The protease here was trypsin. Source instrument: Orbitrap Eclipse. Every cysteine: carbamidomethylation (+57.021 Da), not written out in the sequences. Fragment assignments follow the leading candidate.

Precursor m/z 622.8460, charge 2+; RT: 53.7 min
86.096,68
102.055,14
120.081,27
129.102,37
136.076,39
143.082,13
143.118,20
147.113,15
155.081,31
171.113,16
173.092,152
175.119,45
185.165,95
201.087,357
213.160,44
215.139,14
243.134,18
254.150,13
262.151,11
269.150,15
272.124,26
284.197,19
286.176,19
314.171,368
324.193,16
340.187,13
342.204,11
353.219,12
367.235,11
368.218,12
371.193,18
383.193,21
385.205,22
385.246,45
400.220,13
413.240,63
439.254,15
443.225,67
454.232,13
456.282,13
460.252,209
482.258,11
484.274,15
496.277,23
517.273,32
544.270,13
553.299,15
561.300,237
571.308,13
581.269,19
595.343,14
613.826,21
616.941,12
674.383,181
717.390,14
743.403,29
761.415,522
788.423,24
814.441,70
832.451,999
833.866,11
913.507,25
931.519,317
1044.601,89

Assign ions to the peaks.
y8: 832.451
y7: 761.415
b3: 314.171
b2: 201.087
y9: 931.519
y5: 561.300
y4: 460.252
y6: 674.383
a2: 173.092
internal-LV-28: 185.165
y10: 1044.601
y8-18: 814.441
immonium L/I: 86.096
y4-17: 443.225
b4: 413.240
a4: 385.246
y1: 175.119
internal-LV: 213.160
y7-18: 743.403
y9-18: 913.507
internal-VA-28: 143.118
internal-LVA: 284.197
a3: 286.176
internal-EL: 243.134
internal-ELV-18: 324.193
internal-VA: 171.113
b5: 484.274
b6-18: 553.299
immonium E: 102.055
internal-LT: 215.139
a5: 456.282
y5-17: 544.270
b6: 571.308
y2: 262.151
internal-ELV: 342.204

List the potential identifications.
AELVASLTPTSR
P(correct): 99%

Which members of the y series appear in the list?
y1, y2, y4, y5, y6, y7, y8, y9 and y10.

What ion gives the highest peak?
m/z 832.451 is due to y8, that is, the last 8 residues (ASLTPTSR), charge 1+.

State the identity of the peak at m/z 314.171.
The peak at m/z 314.171 belongs to b3, i.e. the first 3 residues (AEL), charge 1+.

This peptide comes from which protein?
Translocation and assembly module TamB C-terminal domain-containing protein (KIW84_060839, A0A9D4W2I9, Pisum sativum), residues 1574 to 1585.